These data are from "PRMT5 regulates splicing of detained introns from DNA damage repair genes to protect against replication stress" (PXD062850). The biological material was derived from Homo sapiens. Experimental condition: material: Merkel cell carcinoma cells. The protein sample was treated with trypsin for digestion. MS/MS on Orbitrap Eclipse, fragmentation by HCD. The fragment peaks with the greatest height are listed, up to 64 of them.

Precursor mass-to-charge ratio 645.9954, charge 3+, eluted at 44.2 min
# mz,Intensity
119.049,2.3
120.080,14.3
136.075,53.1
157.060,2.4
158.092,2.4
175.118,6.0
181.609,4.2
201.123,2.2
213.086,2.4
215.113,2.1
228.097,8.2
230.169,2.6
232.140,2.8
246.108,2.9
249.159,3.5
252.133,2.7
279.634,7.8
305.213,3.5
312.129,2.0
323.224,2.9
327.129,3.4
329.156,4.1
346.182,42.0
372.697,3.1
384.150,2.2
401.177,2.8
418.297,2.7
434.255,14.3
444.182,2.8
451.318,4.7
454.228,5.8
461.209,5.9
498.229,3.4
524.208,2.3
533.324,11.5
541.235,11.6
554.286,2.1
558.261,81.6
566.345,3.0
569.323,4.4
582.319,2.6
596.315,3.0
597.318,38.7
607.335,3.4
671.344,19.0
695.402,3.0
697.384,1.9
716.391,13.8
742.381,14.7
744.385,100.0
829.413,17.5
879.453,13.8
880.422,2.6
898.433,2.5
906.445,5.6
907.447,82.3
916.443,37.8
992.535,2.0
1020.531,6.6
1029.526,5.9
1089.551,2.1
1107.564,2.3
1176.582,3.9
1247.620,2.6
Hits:
#1 [TMTpro]-EYFYISSAIPDNGR: almost certain
Modified residues: a TMTpro tag on the N-terminus; Cleavages seen: 13 of 13; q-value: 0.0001; Source protein: Ephrin-A5 (EFNA5, P52803); Protein positions: 135-148; Measured neutral mass: 1934.964 Da; Order not fixed by the main ion series: none
Annotated peaks:
m/z 744.385: b3
m/z 907.447: b4
m/z 558.261: y5
m/z 136.075: imm. Y
m/z 346.182: y3
m/z 597.318: b2
m/z 916.443: y9
m/z 671.344: y6
m/z 829.413: y8
m/z 742.381: y7
m/z 434.255: b1
m/z 120.080: imm. F
m/z 879.453: a4
m/z 716.391: a3
m/z 541.235: y5-NH3
m/z 228.097: internal SSA-H2O
m/z 279.634: y5++
m/z 1020.531: b5
m/z 175.118: y1
m/z 1029.526: y10
m/z 461.209: y4
m/z 569.323: a2
m/z 329.156: y3-NH3
m/z 1176.582: b7-H2O
m/z 305.213: tag ion
m/z 327.129: internal PDN
m/z 246.108: internal SSA
m/z 232.140: y2
m/z 444.182: y4-NH3
m/z 1247.620: b8-H2O
m/z 898.433: y9-H2O
m/z 158.092: y1-NH3
m/z 213.086: internal PD
m/z 1107.564: b6
m/z 201.123: internal IS
m/z 384.150: internal PDNG
m/z 1089.551: b6-H2O
m/z 215.113: y2-NH3
m/z 992.535: a5